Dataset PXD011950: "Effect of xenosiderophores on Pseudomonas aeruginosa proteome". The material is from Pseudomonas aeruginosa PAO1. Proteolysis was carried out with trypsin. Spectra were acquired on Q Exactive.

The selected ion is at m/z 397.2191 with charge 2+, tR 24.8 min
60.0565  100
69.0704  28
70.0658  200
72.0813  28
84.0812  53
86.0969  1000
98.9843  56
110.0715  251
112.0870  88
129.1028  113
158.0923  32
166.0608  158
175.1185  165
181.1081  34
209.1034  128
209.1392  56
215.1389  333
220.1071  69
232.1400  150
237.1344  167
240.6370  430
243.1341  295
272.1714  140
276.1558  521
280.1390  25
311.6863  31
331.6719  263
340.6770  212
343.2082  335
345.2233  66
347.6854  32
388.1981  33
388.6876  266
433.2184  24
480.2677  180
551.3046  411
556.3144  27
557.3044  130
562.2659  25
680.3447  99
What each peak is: {"y1": 175.12, "y2": 272.17, "y3": 343.21, "y4": 480.27, "y4 2+": 240.64, "y5": 551.30, "y5 2+": 276.16, "y6": 680.34, "y6 2+": 340.68, "b2": 243.13, "y1-NH3": 158.09, "y6-H2O 2+": 331.67, "b4-H2O": 433.22, "a2": 215.14, "internal-AH-CO": 181.11, "internal-AH": 209.10, "internal-AHA": 280.14, "P immonium": 70.07, "L/I immonium": 86.10, "H immonium": 110.07, "R-NH3 immonium": 112.09}
Top candidate: IEAHAPR (0.99)
PTMs: none
Elemental formula: C34H56N12O10
Intensity explained: 76%
Bonds covered: 6 of 6
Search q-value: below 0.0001
Residues the ladder does not order: none